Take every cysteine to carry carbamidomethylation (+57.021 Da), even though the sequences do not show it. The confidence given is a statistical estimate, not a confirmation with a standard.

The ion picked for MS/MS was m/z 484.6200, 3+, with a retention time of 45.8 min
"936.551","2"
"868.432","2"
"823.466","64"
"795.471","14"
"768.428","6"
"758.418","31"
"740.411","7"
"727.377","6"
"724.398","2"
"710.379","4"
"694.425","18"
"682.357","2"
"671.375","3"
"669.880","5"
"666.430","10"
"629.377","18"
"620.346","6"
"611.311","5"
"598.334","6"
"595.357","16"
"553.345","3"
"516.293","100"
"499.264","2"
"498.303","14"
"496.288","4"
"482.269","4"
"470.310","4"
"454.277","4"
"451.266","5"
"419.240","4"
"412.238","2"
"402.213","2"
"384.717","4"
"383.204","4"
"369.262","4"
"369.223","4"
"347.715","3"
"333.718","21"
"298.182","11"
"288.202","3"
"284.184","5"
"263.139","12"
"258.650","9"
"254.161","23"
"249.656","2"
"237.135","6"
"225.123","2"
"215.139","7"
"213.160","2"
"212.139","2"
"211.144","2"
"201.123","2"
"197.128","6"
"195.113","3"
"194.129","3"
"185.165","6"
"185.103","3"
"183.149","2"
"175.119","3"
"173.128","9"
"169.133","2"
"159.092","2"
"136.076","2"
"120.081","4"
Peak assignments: y2 at 263.14, y3 at 419.24, y4 at 516.29, y4^2+ at 258.65, y5 at 629.38, y6 at 758.42, y10^2+ at 620.35, y11^2+ at 669.88, b2 at 213.16, b3 at 369.26, b4 at 498.30, b4^2+ at 249.66, b5 at 595.36, b5^2+ at 298.18, b6 at 694.43, b6^2+ at 347.72, b7 at 823.47, b7^2+ at 412.24, b8 at 936.55, y3-17 at 402.21, y4-17 at 499.26, y6-18 at 740.41, a2 at 185.17, a4 at 470.31, a6 at 666.43, a7 at 795.47, PV-28 internal at 169.13, IP-28 internal at 183.15, PV internal at 197.13, IP internal at 211.14, PR internal at 254.16, REP internal at 383.20, VREP internal at 482.27, EIPR internal at 496.29, imm(F) at 120.08
Best hit: LVREPVEIPRPF, fairly confident, 90%
Modifications: none | Chemical formula: C68H110N18O17 | Calculated mass: 1450.8296 Da | Share of listed intensity explained: 76% | Backbone bonds with an ion: 10 of 11 | Protein: Testis-specific Y-encoded-like protein 6 (TSPYL6, Q8N831) | Residues: 394-405 | Species: Homo sapiens | Residues whose order the peaks leave open: P11-F12

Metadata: The sample analysed here came from Homo sapiens. Fragmentation used: HCD.